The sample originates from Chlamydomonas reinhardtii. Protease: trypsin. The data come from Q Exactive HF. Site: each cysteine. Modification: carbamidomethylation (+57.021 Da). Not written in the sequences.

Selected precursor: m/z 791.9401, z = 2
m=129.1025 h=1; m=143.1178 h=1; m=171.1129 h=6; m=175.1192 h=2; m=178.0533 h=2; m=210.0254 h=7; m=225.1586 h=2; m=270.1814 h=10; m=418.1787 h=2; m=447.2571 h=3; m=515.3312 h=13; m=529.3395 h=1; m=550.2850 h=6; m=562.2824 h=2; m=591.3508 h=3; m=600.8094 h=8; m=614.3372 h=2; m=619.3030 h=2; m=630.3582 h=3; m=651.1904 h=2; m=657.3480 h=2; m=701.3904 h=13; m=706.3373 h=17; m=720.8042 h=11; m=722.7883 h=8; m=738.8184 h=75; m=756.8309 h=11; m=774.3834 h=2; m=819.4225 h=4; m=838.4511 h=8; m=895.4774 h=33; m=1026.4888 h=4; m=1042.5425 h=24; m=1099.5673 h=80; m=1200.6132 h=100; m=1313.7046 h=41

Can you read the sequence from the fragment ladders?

The precursor, m/z 791.9401 with charge state 2+, has neutral mass 1581.866 Da.

y ladder (C-terminus first), start = water + proton (19.018):
y1 175.1192: +156.1014 = R
y? 515.3312: +340.2120 = an open gap
y? 630.3582: +115.0270 = D
y? 701.3904: +71.0322 = A
y? 838.4511: +137.0607 = H
y? 895.4774: +57.0263 = G
y? 1042.5425: +147.0651 = F
y? 1099.5673: +57.0248 = G
y? 1200.6132: +101.0459 = T
y? 1313.7046: +113.0914 = L/I
Step from the final y ion to the whole peptide (MH+): 269.17 = a gap (could be L/I + R, in either order)

We read the b series from the N-terminus, starting from a proton (1.007):
b2 171.1129: +170.1056 = a gap (could be A + V, or G + L/I, in either order)
b3 270.1814: +99.0685 = V

These steps get as far as [gap 170.1056]VLTGFGHAD[gap 340.2120]R, leaving the gaps open. L = Leu or Ile.

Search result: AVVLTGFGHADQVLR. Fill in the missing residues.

170.1056 Da is AV, whose residues add up to 170.106.
340.2120 Da is QVL, whose residues add up to 340.211.
Calculated mass 1581.863 Da; observed 1581.866 Da.

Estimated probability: 99%
Ion assignments: 143.1178 a(2)+, 171.1129 b(2)+, 175.1192 y(1)+, 270.1814 b(3)+, 515.3312 y(4)+, 550.2850 y(10)++, 600.8094 y(11)++, 630.3582 y(5)+, 657.3480 y(12)++, 701.3904 y(6)+, 838.4511 y(7)+, 895.4774 y(8)+, 1042.5425 y(9)+, 1099.5673 y(10)+, 1200.6132 y(11)+, 1313.7046 y(12)+